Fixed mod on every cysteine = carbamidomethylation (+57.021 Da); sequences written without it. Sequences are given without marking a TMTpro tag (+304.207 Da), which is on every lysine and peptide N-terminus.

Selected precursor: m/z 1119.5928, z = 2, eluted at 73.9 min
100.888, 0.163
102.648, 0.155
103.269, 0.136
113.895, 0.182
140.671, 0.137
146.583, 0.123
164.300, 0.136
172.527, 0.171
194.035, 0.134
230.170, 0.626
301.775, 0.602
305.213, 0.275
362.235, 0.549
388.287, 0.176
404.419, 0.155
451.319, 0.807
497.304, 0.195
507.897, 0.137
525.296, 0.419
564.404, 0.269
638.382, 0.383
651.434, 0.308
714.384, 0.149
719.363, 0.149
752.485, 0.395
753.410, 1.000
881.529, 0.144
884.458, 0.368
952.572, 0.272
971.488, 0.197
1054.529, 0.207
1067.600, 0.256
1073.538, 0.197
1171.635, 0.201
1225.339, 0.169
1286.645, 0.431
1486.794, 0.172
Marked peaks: {"305.213": "cleaved tag", "362.235": "b1", "451.319": "y1", "497.304": "a2", "525.296": "b2", "564.404": "y2", "638.382": "b3", "651.434": "y3", "752.485": "y4", "753.410": "b4", "881.529": "y5", "884.458": "b5", "952.572": "y6", "971.488": "b6", "1054.529": "b7-H2O", "1067.600": "y7", "1286.645": "b9"}
Best candidate: GYIDMSTVDAETSLK
Match confidence: very strong
Modified residues: only the fixed ones; Theoretical neutral mass: 2237.1746 Da; Explained intensity: 61%; Precursor neutral mass: 2237.171 Da; Residues whose order the peaks leave open: T7-V8

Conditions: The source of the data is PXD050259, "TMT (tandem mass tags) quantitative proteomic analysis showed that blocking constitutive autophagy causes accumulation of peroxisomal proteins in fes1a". The biological material was derived from Arabidopsis thaliana. Sample conditions: material: seedlings; medium: MS solid medium. The protease used was trypsin. Which instrument and fragmentation? Q Exactive HF and HCD.